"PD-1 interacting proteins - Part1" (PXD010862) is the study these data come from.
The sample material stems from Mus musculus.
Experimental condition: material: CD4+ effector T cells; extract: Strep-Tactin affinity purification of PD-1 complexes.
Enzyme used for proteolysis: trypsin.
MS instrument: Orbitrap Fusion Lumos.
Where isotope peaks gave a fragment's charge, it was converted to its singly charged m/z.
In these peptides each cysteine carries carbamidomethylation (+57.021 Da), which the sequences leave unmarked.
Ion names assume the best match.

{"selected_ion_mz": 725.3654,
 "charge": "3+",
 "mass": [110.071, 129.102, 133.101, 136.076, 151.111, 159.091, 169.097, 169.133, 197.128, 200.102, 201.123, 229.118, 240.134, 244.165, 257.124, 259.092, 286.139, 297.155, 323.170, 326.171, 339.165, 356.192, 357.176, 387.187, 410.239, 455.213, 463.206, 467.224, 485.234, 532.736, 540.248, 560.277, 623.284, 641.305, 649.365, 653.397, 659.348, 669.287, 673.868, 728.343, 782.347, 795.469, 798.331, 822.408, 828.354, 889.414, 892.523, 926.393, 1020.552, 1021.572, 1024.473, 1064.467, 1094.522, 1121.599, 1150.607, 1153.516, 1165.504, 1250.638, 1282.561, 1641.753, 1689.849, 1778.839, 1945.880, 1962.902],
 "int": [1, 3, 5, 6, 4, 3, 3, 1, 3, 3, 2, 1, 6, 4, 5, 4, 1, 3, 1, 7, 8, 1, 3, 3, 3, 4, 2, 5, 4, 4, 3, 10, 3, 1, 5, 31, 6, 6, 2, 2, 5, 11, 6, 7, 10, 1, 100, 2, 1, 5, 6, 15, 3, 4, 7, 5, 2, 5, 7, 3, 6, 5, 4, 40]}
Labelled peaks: [(129.102, "y1-H2O"), (169.097, "internal PA"), (169.133, "internal PV-CO"), (197.128, "internal PV"), (200.102, "internal AQ"), (201.123, "a2"), (229.118, "b2"), (240.134, "internal PAA"), (244.165, "y2"), (257.124, "internal QQ"), (259.092, "internal EE"), (297.155, "internal PAQ"), (326.171, "internal PVE"), (339.165, "b3-H2O"), (356.192, "internal VQQ"), (357.176, "b3"), (410.239, "internal PAQL"), (455.213, "internal PVEE"), (467.224, "b4-H2O"), (485.234, "b4"), (540.248, "internal PS(+27.99)MPV"), (653.397, "y6"), (669.287, "internal PS(+27.99)MPVE"), (673.868, "y13^2+"), (795.469, "y8"), (828.354, "b7"), (892.523, "y9"), (1021.572, "y10"), (1024.473, "b9"), (1150.607, "y11"), (1153.516, "b10"), (1282.561, "b11"), (1689.849, "y16")]
Peptide call: EVQQPS(+27.99)MPVEEPAAPAQLPK
Posterior probability: 0.85
Molecular formula: C95H152N24O32S | Calculated monoisotopic mass: 2173.0725 Da | Precursor mass error: +0.9 ppm | Backbone bonds with an ion: 10 of 19 | Protein: Hematopoietic lineage cell-specific protein (Hcls1, P49710) | Residues: 277-296 | Neutral mass: 2173.074 Da | Stretches of unproven order: E1-V2, P5-M7, P8-V9, P15-L18, P19-K20